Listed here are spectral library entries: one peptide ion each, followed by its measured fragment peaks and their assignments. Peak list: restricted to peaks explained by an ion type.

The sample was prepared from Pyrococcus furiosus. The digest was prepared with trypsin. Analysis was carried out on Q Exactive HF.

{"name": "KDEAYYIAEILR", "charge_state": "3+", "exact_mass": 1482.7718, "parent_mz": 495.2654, "mz": [136.08, 175.12, 201.09, 244.13, 288.20, 314.17, 401.29, 530.33, 601.37, 607.27, 714.45, 770.33], "relInt": [1.000, 0.302, 0.052, 0.052, 0.054, 0.065, 0.280, 0.236, 0.734, 0.219, 0.193, 0.233], "annotation": ["imm(Y)", "y(1)", "EA internal", "b(2)", "y(2)", "IAE internal", "y(3)", "y(4)", "y(5)", "b(5)", "y(6)", "b(6)"]}
Est. probability: 99%

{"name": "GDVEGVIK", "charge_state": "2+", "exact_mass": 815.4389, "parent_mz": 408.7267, "mz": [130.09, 145.06, 147.11, 173.06, 201.12, 229.12, 260.20, 286.14, 416.28, 545.33, 644.40], "relInt": [0.192, 0.530, 1.000, 0.515, 0.235, 0.111, 0.963, 0.858, 0.595, 0.873, 0.500], "annotation": ["y(1)-NH3", "a(2)", "y(1)", "b(2)", "VE-CO internal", "VE internal", "y(2)", "VEG internal", "y(4)", "y(5)", "y(6)"]}
Est. probability: 99%